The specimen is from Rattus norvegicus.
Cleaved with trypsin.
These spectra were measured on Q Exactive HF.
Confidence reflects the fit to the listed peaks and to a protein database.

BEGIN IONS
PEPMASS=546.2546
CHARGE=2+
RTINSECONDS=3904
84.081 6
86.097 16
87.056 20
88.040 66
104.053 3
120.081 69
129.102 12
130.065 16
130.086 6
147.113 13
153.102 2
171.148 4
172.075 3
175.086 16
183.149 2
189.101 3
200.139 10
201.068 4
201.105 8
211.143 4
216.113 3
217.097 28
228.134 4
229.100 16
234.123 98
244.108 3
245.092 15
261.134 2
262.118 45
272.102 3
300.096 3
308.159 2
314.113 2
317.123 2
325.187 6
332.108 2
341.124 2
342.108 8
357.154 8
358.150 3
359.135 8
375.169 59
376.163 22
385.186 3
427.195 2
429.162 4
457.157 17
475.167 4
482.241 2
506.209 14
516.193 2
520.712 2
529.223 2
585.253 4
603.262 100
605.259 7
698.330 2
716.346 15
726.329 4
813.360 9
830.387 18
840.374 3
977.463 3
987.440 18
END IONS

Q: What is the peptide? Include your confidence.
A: NFNLPMC[Nethylmaleimide]K
Assignment confidence: near certain, 99%

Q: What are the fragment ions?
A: 147.11 y1 +K | 375.17 y2 +C[Nethylmaleimide] | 506.21 y3 +M | 603.26 y4 +P | 716.35 y5 +L | 830.39 y6 +N | 977.46 y7 +F | 262.12 b2 +NF | 376.16 b3 +N | 129.10 y1-H2O | 130.09 y1-NH3 | 585.25 y4-H2O | 813.36 y6-NH3 | 244.11 b2-H2O | 245.09 b2-NH3 | 358.15 b3-H2O | 359.14 b3-NH3 | 87.06 a1 | 234.12 a2 | 183.15 int. LP-CO | 200.14 int. NL-CO | 201.11 int. PM-CO | 211.14 int. LP | 228.13 int. NL | 229.10 int. PM | 325.19 int. NLP | 457.16 int. PMC[Nethylmaleimide] | 84.08 immonium K-NH3 | 86.10 immonium L/I | 104.05 immonium M | 120.08 immonium F